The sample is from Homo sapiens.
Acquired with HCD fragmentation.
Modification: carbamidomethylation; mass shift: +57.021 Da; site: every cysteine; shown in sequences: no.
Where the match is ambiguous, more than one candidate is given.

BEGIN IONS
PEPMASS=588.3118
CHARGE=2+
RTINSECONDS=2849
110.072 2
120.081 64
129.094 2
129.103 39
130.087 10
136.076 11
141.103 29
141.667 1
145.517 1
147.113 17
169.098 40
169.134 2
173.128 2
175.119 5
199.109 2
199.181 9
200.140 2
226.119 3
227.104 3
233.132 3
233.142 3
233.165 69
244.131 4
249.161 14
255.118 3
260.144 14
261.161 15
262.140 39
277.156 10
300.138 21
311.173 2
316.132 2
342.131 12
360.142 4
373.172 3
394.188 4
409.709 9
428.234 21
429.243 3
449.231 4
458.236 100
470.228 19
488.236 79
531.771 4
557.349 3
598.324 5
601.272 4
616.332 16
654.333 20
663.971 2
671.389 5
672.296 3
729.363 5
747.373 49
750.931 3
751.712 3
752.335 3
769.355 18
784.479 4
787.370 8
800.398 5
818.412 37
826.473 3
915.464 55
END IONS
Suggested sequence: LFPAMKPEDK - high
Calculated monoisotopic mass: 1174.6056 Da
Intensity explained: 85%
Backbone bonds with an ion: 8 of 9
From protein: Lysine--tRNA ligase (KARS1, Q15046)
Location: 569-578
Precursor neutral mass: 1174.609 Da
Order not shown by the fragments: P7-E8
Explained peaks: 458.236 -> y(8)^2; 488.236 -> y(4); 233.165 -> a(2); 120.081 -> F immonium; 915.464 -> y(8); 747.373 -> y(6); 169.098 -> internal PA; 262.140 -> y(2); 129.103 -> y(1)-18; 818.412 -> y(7); 141.103 -> internal PA-28; 300.138 -> internal PAM; 428.234 -> internal PAMK; 654.333 -> internal PAMKPE; 470.228 -> y(4)-18; 147.113 -> y(1); 616.332 -> y(5); 261.161 -> b(2); 260.144 -> internal MK; 342.131 -> internal PED; 130.087 -> y(1)-17; 409.709 -> y(7)^2; 729.363 -> y(6)-18; 800.398 -> y(7)-18; 598.324 -> y(5)-18; 449.231 -> b(8)-17^2; 531.771 -> y(9)^2; 244.131 -> y(2)-18; 227.104 -> internal PE; 373.172 -> y(3)-18; 199.109 -> internal PE-28